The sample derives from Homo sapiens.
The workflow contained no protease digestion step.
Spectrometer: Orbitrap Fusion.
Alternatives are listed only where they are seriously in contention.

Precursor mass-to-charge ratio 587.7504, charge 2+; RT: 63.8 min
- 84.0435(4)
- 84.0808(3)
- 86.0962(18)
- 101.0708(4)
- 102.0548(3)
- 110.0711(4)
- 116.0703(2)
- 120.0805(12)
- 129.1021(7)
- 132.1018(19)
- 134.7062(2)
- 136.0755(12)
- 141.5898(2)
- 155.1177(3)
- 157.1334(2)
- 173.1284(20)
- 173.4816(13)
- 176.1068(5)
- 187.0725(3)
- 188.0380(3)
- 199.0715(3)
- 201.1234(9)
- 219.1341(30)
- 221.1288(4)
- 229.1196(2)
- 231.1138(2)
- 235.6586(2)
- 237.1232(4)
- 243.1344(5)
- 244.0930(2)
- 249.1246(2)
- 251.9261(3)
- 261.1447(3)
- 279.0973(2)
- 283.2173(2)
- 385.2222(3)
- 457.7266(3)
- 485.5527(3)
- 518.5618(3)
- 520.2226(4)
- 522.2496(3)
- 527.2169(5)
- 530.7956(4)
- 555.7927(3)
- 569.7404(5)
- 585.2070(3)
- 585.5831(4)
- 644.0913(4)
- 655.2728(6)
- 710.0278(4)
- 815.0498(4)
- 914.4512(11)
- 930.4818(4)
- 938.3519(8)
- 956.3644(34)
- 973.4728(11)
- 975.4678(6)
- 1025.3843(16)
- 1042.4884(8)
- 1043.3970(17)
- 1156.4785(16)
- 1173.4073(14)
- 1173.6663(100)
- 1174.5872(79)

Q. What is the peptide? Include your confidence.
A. FTYDQDGESL (0.99)

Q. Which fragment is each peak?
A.
  132.1018 y1
  219.1341 y2
  520.2226 y5
  249.1246 b2
  527.2169 b4
  655.2728 b5
  956.3644 b8
  1043.3970 b9
  201.1234 y2-H2O
  231.1138 b2-H2O
  938.3519 b8-H2O
  1025.3843 b9-H2O
  221.1288 a2
  84.0435 imm E-H2O
  86.0962 imm L/I
  101.0708 imm Q
  102.0548 imm E
  120.0805 imm F
  136.0755 imm Y

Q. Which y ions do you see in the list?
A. y1, y2 and y5.

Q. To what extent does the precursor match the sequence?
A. Calc. m/z 587.7486, error +3.1 ppm.

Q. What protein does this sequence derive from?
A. SUN domain-containing protein 1 (SUN1, O94901), residues 732 to 741.

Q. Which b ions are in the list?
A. b2, b4, b5, b8 and b9.